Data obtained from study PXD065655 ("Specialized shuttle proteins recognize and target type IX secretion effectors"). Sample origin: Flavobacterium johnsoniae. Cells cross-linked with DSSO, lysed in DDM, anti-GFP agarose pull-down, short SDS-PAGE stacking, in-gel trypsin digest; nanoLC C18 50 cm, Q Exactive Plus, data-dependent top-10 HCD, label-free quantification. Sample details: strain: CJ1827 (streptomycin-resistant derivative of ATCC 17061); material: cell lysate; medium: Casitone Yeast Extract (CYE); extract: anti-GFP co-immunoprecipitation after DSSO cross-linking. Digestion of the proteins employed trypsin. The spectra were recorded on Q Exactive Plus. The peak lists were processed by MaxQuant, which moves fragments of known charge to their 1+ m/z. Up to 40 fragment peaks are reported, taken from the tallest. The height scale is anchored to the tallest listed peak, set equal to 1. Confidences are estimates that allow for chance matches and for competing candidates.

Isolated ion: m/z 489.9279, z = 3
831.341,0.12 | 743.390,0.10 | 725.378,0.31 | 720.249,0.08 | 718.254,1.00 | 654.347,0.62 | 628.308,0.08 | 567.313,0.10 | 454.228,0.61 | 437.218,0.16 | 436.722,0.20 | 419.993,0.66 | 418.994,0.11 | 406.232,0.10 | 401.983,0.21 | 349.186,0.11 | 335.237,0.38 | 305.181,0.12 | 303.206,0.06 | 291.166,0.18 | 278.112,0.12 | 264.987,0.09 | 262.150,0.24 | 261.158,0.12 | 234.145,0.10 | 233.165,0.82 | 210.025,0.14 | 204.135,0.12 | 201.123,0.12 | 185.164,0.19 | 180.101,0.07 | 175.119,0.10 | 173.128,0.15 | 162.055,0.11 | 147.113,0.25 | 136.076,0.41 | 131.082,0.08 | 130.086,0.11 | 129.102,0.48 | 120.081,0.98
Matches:
* VLKDESAASIYGSK [high, 99%]
PTMs: none; Elemental formula: C64H106N16O23; Calculated mass: 1466.7617 Da; Precursor mass error: +0.1 ppm; Share of listed intensity explained: 35%; Bond coverage: 8 of 13; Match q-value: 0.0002; Observed mass: 1466.762 Da; Residues the ladder does not order: V1-L2, K3-A7
Annotation:
* 129.102 = y1-H2O
* 130.086 = y1-NH3
* 136.076 = imm(Y)
* 147.113 = y1
* 185.164 = a2
* 234.145 = y2
* 291.166 = y3
* 454.228 = y4
* 567.313 = y5
* 628.308 = y12++
* 654.347 = y6
* 725.378 = y7
* 743.390 = b7